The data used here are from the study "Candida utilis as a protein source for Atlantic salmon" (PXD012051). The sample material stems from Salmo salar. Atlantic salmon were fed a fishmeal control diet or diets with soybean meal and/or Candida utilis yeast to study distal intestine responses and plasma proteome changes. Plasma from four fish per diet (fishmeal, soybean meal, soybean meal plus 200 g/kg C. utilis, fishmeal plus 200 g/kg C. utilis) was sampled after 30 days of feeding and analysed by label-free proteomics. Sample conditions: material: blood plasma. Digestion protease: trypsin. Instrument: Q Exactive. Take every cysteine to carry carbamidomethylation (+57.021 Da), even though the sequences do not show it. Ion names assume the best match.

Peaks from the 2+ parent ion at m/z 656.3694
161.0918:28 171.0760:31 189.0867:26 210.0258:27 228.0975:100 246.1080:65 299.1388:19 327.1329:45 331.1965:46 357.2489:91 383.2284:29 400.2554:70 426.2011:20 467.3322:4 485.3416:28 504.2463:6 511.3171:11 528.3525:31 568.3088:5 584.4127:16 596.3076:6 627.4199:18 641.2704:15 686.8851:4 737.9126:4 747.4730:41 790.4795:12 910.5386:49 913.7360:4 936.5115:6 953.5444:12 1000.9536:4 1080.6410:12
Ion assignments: 161.0918: a(2); 171.0760: b(2)-H2O; 189.0867: b(2); 228.0975: b(3)-H2O; 246.1080: b(3); 299.1388: internal YY-CO; 327.1329: internal YY; 357.2489: y(3); 426.2011: internal YYV; 504.2463: b(5)-H2O; 528.3525: y(4); 627.4199: y(5); 790.4795: y(6); 936.5115: y(7)-NH3; 953.5444: y(7)
What it could be:
1. TSGLYYVK(carb)PLK - 80%
2. TSGLYYVKPLK(carb) - 10%
Protein: Fibrinogen gamma chain (fgg, A0A1S3RF10)
Protein positions: 182-192
Organism: Salmo salar
Measured neutral mass: 1310.724 Da